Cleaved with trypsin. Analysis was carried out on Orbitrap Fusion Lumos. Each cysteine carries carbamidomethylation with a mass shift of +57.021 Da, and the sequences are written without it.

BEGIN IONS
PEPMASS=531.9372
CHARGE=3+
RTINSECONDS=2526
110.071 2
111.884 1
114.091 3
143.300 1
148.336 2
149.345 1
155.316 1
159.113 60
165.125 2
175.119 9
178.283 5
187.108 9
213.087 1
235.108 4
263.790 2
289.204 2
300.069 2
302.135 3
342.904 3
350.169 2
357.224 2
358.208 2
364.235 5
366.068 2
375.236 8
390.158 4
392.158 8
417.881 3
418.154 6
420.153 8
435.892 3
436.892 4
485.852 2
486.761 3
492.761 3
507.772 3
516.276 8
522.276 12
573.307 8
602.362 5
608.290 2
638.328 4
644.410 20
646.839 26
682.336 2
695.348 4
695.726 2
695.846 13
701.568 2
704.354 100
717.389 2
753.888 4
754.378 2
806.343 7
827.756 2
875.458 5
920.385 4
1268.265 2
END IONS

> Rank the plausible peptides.
- SVDFNRGTDNITVR (confidence 99%)

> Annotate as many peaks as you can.
704.354,y12++
159.113,a2
646.839,y11++
695.846,y12-NH3++
187.108,b2
175.119,y1
573.307,y10++
375.236,y3
602.362,y5
875.458,y8
638.328,y11-NH3++
753.888,y13++
695.348,y12-H2O++
507.772,y9-NH3++
302.135,b3
357.224,y3-H2O
717.389,y6
358.208,y3-NH3

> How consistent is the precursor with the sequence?
Calculation gives m/z 531.9375, hence an error of -0.6 ppm.

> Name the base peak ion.
The annotation at m/z 704.354 is y12++, which stands for the last 12 residues (DFNRGTDNITVR), charge 2+.

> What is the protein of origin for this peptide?
Limbic system-associated membrane protein (LSAMP, Q13449), residues 31 to 44.

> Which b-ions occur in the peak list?
b2 and b3.